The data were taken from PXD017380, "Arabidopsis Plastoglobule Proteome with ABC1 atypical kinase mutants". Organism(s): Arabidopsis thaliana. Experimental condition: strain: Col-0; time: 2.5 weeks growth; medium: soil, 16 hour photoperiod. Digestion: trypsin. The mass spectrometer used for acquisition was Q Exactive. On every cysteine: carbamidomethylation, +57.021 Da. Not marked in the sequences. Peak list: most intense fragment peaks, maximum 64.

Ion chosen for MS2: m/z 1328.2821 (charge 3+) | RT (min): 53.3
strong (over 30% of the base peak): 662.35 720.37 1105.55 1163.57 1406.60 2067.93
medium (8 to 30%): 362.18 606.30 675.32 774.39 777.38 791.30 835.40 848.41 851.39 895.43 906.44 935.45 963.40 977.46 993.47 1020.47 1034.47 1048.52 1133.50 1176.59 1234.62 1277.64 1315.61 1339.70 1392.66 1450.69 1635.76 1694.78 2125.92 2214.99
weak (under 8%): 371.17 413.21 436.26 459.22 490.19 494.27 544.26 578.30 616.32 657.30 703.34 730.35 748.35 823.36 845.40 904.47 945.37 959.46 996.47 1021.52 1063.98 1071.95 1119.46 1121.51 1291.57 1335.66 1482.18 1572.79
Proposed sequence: (fo)-YLGPFSVQTPSYLTGEFPGDYGWDTAGLSADPEAFAK (speculative, 35%) / none of these (fair, 65%)
Neutral mass: 3981.824 Da
Marked peaks:
b3: 362.18
y4: 436.26
b4: 459.22
b5: 606.30
y6: 662.35
b6-H2O: 675.32
b7-H2O: 774.39
y7: 777.38
y8: 848.41
y9: 935.45
y20++: 1034.47
y10: 1048.52
y11: 1105.55
y12: 1176.59
y13: 1277.64
y14: 1392.66
y16: 1635.76
y20: 2067.93
y21: 2214.99